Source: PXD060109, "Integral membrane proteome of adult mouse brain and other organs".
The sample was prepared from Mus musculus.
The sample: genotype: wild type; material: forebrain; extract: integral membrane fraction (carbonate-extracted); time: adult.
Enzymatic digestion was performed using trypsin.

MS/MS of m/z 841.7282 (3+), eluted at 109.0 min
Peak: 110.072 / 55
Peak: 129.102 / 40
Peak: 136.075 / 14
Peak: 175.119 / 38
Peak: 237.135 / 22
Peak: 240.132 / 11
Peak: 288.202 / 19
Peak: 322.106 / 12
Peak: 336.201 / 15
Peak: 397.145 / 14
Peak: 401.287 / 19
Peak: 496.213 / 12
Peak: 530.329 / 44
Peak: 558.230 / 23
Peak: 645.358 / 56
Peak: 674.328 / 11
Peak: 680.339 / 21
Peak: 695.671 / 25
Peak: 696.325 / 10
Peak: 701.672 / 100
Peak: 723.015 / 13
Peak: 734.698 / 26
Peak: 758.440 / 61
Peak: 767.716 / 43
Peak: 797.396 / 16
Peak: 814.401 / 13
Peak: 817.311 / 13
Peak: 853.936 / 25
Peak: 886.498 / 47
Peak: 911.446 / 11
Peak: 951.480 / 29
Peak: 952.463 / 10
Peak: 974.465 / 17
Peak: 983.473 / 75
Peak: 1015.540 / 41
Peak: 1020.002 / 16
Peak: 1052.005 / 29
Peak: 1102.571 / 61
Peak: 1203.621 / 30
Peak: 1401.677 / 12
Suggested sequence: AC[Trioxidation]VVHGSDLKDM[Oxidation]TSEQLDEILR, probable
Modified residues: trioxidation on C2 and oxidation on M12 | Elemental formula: C102H171N29O41S2 | Calculated mass: 2522.1629 Da | Error: -0.0 ppm | Bond coverage: 17 of 21 | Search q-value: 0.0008 | Protein: Sodium/potassium-transporting ATPase subunit alpha-2 (Atp1a2, Q6PIE5) | Location: 659-680 | Neutral mass: 2522.163 Da | Residues whose order the peaks leave open: A1-C2, G6-S7, K10-M12
Explained peaks:
Peak: 110.072 / 55 immonium H
Peak: 129.102 / 40 ?
Peak: 136.075 / 14 ?
Peak: 175.119 / 38 y1+
Peak: 237.135 / 22 int(VH)
Peak: 240.132 / 11 ?
Peak: 288.202 / 19 y2+
Peak: 322.106 / 12 b3+
Peak: 336.201 / 15 int(VVH)
Peak: 397.145 / 14 int(HGSD)
Peak: 401.287 / 19 y3+
Peak: 496.213 / 12 ?
Peak: 530.329 / 44 y4+
Peak: 558.230 / 23 b5+
Peak: 645.358 / 56 y5+
Peak: 674.328 / 11 ?
Peak: 680.339 / 21 ?
Peak: 695.671 / 25 ?
Peak: 696.325 / 10 ?
Peak: 701.672 / 100 ?
Peak: 723.015 / 13 ?
Peak: 734.698 / 26 y19+++
Peak: 758.440 / 61 y6+
Peak: 767.716 / 43 y20+++
Peak: 797.396 / 16 y13++
Peak: 814.401 / 13 ?
Peak: 817.311 / 13 b8+
Peak: 853.936 / 25 y14++
Peak: 886.498 / 47 y7+
Peak: 911.446 / 11 y15++
Peak: 951.480 / 29 y17-CH4SO++
Peak: 952.463 / 10 ?
Peak: 974.465 / 17 y17-H2O++
Peak: 983.473 / 75 y17++
Peak: 1015.540 / 41 y8+
Peak: 1020.002 / 16 y18-CH4SO++
Peak: 1052.005 / 29 y18++
Peak: 1102.571 / 61 y9+
Peak: 1203.621 / 30 y10+
Peak: 1401.677 / 12 y12-CH4SO+